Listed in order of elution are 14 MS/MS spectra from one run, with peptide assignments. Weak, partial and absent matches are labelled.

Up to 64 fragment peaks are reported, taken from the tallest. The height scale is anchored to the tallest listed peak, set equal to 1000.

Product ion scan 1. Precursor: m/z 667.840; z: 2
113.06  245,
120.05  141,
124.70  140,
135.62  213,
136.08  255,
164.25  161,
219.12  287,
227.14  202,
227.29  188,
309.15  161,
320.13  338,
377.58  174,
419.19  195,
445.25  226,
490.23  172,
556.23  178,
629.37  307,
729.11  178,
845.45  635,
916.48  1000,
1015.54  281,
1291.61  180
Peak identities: y9 at 916.48, y8 at 845.45, b3 at 320.13, y6 at 629.37, y10 at 1015.54, y4 at 445.25, b4 at 419.19, b5 at 490.23
Top hit: ATM(ox)VASEAIGNVR
P(correct): 90%
Modifications: oxidation on M3
Bond coverage: 5 of 12
Protein match: Uncharacterized protein (LOC112283755, A9TKP2)
Order taken from the database: A1-M3, S6-E7, A8-I9, G10-R13

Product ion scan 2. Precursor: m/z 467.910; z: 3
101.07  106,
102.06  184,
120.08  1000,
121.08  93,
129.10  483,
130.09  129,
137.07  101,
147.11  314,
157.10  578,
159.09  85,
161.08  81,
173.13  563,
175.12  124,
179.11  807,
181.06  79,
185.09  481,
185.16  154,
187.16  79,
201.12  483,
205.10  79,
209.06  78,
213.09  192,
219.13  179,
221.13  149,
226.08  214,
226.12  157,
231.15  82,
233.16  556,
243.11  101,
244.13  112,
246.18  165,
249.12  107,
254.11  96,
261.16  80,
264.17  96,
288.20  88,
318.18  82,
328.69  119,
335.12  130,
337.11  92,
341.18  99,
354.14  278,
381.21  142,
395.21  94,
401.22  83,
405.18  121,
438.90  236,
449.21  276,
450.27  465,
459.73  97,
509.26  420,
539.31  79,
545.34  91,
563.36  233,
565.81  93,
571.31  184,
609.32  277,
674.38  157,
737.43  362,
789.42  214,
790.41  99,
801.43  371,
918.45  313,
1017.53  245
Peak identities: a2 at 157.10, b2 at 185.09, y8++ at 509.26, y7 at 918.45, y10++ at 609.32, y8 at 1017.53, y11+++ at 438.90, y6 at 789.42, Imm-E at 102.06, y5 at 674.38, y1 at 175.12, y5-H2O++ at 328.69, a3 at 244.13, y7++ at 459.73, b3-H2O at 254.11, y4-H2O++ at 264.17, y6++ at 395.21, y9++ at 565.81, y4 at 545.34, y2 at 288.20
Top hit: SPSIVEDEEKLR
P(correct): 90%
Modifications: none
Bond coverage: 10 of 11
Protein match: fructokinase (LOC112293591, A9SW77)
Order taken from the database: E9-K10

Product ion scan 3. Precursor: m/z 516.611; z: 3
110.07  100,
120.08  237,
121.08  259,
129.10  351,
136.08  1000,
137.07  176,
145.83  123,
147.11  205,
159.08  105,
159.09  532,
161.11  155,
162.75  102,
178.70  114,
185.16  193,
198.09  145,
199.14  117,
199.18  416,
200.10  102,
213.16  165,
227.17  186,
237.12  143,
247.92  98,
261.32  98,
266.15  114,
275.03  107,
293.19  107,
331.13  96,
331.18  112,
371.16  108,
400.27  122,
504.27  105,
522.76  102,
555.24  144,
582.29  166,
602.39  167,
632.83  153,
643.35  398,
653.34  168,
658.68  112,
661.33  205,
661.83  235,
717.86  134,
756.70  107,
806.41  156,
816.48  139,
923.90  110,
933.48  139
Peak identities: a2 at 199.18, y1-H2O at 129.10, y12++ 13C at 661.83, y1 at 147.11, y12++ at 661.33, b2 at 227.17, y10++ at 582.29, y11++ at 632.83, y8 at 933.48, y13++ at 717.86, y4 at 504.27, y9-H2O++ at 522.76
Top hit: LLGTTEDVKSEVEK
P(correct): 99%
Modifications: none
Bond coverage: 7 of 13
Protein match: tRNA-binding domain-containing protein (LOC112292310, A9SCW0)
Order taken from the database: T5-E6, D7-S10, E11-E13

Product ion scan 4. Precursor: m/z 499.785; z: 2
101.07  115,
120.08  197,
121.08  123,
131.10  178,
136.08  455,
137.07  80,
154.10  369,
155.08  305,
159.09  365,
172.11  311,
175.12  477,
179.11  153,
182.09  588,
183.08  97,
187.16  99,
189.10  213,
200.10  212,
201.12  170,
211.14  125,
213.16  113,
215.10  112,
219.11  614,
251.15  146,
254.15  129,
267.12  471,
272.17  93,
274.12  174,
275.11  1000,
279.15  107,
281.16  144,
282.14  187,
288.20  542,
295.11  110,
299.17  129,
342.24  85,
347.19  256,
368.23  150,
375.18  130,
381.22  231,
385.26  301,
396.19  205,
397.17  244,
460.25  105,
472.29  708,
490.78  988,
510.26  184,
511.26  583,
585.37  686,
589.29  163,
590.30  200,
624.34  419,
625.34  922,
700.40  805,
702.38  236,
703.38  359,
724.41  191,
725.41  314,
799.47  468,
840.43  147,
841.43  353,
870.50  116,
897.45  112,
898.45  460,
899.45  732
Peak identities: prec-H2O++ at 490.78, y6 at 700.40, y4 at 472.29, y5 at 585.37, b2-H2O at 182.09, y2 at 288.20, y1 at 175.12, y7 at 799.47, a2 at 172.11, y3 at 385.26, b4-NH3 at 397.17, b2 at 200.10, b4-H2O at 396.19, b3-NH3 at 282.14, y3-NH3 at 368.23, b3-H2O at 281.16, b3 at 299.17, y8 at 870.50, a1 at 101.07, b2-NH3 at 183.08
Top hit: QAVDISPLR
P(correct): 99%
Modifications: none
Bond coverage: 8 of 8
Protein match: Small ribosomal subunit protein uS7 domain-containing protein (LOC112286091, A9RHY5)
Order taken from the database: none

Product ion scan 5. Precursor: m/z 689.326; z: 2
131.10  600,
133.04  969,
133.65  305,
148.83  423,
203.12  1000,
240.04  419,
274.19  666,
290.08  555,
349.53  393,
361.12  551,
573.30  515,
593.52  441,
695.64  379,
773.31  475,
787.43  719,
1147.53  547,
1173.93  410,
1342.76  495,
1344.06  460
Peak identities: a2 at 203.12, Imm-C(cam) at 133.04, y7 at 787.43, y2 at 274.19, y10 at 1147.53, y5 at 573.30
Top hit: MVC(cam)EATLSPDVR
P(correct): 90%
Modifications: carbamidomethylation on C3
Bond coverage: 4 of 11
Protein match: Importin N-terminal domain-containing protein (LOC112288695, A9TV49)
Order taken from the database: M1-V2, C3-A5, T6-L7, S8-D10, V11-R12

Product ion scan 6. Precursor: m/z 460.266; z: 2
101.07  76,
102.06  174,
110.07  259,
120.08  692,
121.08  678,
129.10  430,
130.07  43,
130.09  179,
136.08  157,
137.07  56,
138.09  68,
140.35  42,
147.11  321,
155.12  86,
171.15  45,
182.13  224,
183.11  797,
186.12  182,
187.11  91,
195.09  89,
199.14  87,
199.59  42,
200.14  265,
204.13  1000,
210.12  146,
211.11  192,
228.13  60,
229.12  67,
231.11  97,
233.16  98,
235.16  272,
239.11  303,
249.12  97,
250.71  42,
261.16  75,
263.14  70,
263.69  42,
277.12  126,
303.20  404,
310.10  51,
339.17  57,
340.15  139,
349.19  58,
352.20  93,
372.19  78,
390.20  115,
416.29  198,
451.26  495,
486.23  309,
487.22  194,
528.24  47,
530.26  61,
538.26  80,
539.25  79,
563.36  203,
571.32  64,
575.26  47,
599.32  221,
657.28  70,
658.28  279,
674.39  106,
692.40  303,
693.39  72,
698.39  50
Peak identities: y2 at 204.13, Imm-F at 120.08, prec-H2O++ at 451.26, y1-H2O at 129.10, y3 at 303.20, y1 at 147.11, b4-H2O at 486.23, y6 at 692.40, a2 at 200.14, b5-H2O at 599.32, y5 at 563.36, y4 at 416.29, b4-NH3 at 487.22, b2-NH3 at 211.11, y2-H2O at 186.12, y1-NH3 at 130.09, Imm-E at 102.06, b2-H2O at 210.12, b3-NH3 at 340.15, internal EF at 277.12, internal EFL at 390.20, y6-H2O at 674.39, internal FL-CO at 233.16, internal EF-CO at 249.12, y2-NH3 at 187.11, internal EFL-H2O at 372.19, a1 at 101.07, internal FL at 261.16, internal VE at 229.12, b2 at 228.13, b3-H2O at 339.17, b6-H2O at 698.39
Top hit: QVEFLVGK
P(correct): 99%
Modifications: none
Bond coverage: 6 of 7
Order taken from the database: Q1-V2

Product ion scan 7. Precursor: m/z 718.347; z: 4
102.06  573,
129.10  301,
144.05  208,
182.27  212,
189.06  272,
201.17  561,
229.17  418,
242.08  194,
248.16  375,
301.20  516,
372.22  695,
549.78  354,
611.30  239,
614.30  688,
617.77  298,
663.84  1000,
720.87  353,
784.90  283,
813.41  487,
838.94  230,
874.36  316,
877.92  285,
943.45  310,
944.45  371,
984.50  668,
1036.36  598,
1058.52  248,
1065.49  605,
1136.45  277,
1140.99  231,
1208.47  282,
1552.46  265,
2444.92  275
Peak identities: y12++ at 663.84, y11++ at 614.30, y9 at 984.50, Imm-E at 102.06, y15++ at 813.41, y2 at 248.16, y10++ at 549.78, b8 at 874.36, y1-H2O at 129.10, y16++ at 877.92, y14++ at 784.90
Top hit: LDDSKGEELEEGEIVENPADRPAETK
P(correct): 90%
Modifications: none
Bond coverage: 9 of 25
Protein match: eIF-4F 25 kDa subunit (LOC112289123, A9S0E0)
Order taken from the database: L1-E8, L9-E10, E13-I14, P18-E24, T25-K26

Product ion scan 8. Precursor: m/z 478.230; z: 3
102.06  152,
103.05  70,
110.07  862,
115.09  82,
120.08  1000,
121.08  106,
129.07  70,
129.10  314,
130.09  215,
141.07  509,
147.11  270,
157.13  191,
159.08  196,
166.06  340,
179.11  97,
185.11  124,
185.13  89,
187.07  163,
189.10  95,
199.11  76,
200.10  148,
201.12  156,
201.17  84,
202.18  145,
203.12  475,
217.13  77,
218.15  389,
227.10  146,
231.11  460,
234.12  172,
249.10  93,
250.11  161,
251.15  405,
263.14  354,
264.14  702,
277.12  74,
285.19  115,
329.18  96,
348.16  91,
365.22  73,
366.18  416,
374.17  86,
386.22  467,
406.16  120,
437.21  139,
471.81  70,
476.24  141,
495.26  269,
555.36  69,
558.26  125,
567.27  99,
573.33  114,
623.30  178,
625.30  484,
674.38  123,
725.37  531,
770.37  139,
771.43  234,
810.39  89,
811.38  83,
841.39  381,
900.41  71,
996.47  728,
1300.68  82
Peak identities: Imm-F at 120.08, Imm-H at 110.07, y8 at 996.47, internal DIH at 366.18, y2 at 218.15, y1-H2O at 129.10, y1 at 147.11, y1-NH3 at 130.09, a2 at 159.08, y5 at 623.30, b2 at 187.07, y2-NH3 at 201.12, Imm-E at 102.06, y4 at 476.24, y6 at 770.37, b4 at 437.21, y9-H2O++ at 558.26, internal FEE at 406.16, y9++ at 567.27, y3-H2O at 329.18, b7 at 810.39, internal PEF at 374.17
Top hit: ADIHPEFFEEAK
P(correct): 99%
Modifications: none
Bond coverage: 8 of 11
Protein match: Large ribosomal subunit protein bL31c (LOC112281585, A0A7I4DJV1)
Order taken from the database: A1-D2, P5-E6

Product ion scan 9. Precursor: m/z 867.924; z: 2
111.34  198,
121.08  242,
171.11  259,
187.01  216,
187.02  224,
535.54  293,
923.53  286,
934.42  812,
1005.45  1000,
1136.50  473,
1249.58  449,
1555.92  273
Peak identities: y10 at 1005.45, y9 at 934.42, y11 at 1136.50, y12 at 1249.58, b2 at 171.11
Top hit: AVVSELMAGSAESQEAR
P(correct): 90%
Modifications: none
Bond coverage: 5 of 16
Protein match: MI domain-containing protein (LOC112278360, A0A2K1IAX4)
Order taken from the database: A1-V2, V3-E5, G9-R17

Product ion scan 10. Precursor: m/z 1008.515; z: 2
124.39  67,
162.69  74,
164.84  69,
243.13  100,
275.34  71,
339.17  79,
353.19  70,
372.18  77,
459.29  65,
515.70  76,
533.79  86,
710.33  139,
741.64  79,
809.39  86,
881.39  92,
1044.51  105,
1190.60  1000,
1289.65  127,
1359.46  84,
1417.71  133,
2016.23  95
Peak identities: y12 at 1190.60, b7-NH3 at 710.33, y15 at 1417.71, y13 at 1289.65, b2 at 243.13, b8-NH3 at 809.39, b3 at 372.18
Top hit: LEENLGAVPAGSTTDSEVVK
P(correct): 90%
Modifications: none
Bond coverage: 5 of 19
Protein match: Endoplasmin homolog (LOC112291538, A9SVT7)
Order taken from the database: L1-E2, N4-L5, G6-A7, P9-K20

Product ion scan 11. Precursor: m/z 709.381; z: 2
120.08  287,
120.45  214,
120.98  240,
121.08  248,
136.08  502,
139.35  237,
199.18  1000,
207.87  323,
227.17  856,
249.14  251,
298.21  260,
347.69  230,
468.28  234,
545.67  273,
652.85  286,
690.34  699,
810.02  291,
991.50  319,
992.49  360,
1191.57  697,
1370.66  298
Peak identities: a2 at 199.18, b2 at 227.17, y6 at 690.34, y11 at 1191.57, y9 at 991.50, y12++ at 652.85, b3 at 298.21
Top hit: LLAESTLSELGER
P(correct): 90%
Modifications: none
Bond coverage: 5 of 12
Protein match: Uncharacterized protein (LOC112291809, A0A2K1JGR2)
Order taken from the database: S5-L7, S8-R13

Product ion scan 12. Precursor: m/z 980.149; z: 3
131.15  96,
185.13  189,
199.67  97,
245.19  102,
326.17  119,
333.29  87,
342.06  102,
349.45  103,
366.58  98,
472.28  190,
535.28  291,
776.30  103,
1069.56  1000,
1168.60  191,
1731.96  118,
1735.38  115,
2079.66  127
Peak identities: y10 at 1069.56, y10++ at 535.28, y4 at 472.28, b2 at 185.13, internal PLD at 326.17
Top hit: ALASEENTTEGPGQGTNIVPLDSNAPDLK
P(correct): 60%

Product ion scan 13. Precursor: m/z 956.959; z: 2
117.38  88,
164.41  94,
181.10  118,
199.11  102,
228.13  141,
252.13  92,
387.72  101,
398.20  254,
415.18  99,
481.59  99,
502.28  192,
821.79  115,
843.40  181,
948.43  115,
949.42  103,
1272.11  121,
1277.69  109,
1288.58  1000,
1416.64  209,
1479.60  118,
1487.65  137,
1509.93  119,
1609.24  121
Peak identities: y11 at 1288.58, internal PTAGA at 398.20, y13 at 1416.64, y4 at 502.28, y16++ at 843.40, b2 at 228.13, internal PT-H2O at 181.10, y8 at 948.43, internal PT at 199.11
Top hit: INPTAGAPGWAMEDMPVR
P(correct): 90%
Modifications: none
Bond coverage: 5 of 17
Protein match: Galactose oxidase-like Early set domain-containing protein (LOC112294628, A9T6J0)
Order taken from the database: I1-N2, P3-A5, G6-A7, P8-W10, A11-D14, M15-R18

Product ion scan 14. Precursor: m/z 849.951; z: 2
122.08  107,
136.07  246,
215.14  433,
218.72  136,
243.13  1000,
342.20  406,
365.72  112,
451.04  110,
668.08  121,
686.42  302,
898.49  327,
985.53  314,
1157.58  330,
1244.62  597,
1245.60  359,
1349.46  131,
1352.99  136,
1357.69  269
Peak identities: b2 at 243.13, y12 at 1244.62, a2 at 215.14, b3 at 342.20, y11 at 1157.58, y8 at 898.49, y9 at 985.53, y6 at 686.42, y13 at 1357.69
Top hit: ELVLSGDSPDGLVELR
P(correct): 90%
Modifications: none
Bond coverage: 7 of 15
Protein match: VWFA domain-containing protein (LOC112294656, A9RSX3)
Order taken from the database: E1-L2, G6-D7, P9-D10, G11-R16

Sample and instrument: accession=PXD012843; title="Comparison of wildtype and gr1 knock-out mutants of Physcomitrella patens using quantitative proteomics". The sample analysed here came from Physcomitrium patens. Sample details: material: protonema; treatment: low light; mixed genotypes: wild type background (plastid roGFP2 sensor line) and gr1 knockout. Peptides were generated by digestion with trypsin. Instrument: Q Exactive; fragmentation: HCD.